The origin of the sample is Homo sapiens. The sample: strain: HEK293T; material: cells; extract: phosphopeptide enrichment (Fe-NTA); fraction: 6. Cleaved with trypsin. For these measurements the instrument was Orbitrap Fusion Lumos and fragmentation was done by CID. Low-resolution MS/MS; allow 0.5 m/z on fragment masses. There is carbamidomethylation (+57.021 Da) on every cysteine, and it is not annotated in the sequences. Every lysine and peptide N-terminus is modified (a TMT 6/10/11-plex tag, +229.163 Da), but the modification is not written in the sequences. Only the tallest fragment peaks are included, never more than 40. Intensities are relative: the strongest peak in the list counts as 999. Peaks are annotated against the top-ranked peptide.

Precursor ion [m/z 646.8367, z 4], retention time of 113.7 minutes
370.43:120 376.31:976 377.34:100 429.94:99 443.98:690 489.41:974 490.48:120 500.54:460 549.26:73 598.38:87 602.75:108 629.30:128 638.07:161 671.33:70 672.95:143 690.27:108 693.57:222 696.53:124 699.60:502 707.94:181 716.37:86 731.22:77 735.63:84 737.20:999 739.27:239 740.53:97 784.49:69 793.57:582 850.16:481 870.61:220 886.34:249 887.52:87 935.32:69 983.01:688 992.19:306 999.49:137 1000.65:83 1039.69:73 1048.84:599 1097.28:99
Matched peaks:
  370.43 b5++
  376.31 y1
  377.34 y1 M+1
  489.41 y2
  490.48 y2 M+1
  671.33 y9++
  672.95 b10++
  716.37 y4
  739.27 b5
  784.49 y11-H2O++
  793.57 y11++
  850.16 y12++
  870.61 b13++
  886.34 b6 or b14-H3PO4++
  935.32 b14++
  983.01 b15-H2O++
  992.19 b15++
  999.49 b7 or b16-H3PO4++
  1039.69 b16-H2O++
  1048.84 b16++
Possible identities: {"LGPQNFIDETS(ph)DIENLLK": "highly likely, 85%", "LGPQNFIDET(ph)SDIENLLK": "less likely, 10%"}
Mods: phosphorylation on S11
Chemical formula: C106[13C]8H185N24[15N]2O39P
Error: -2.4 ppm
Intensity explained: 59%
Backbone bonds with an ion: 10 of 17
From protein: Ribosome biogenesis protein BMS1 homolog (BMS1, Q14692)
Protein positions: 629-646
Taxon: Homo sapiens
Measured neutral mass: 2583.318 Da
Order not fixed by the main ion series: L1-N5, D8-E9, S11-I13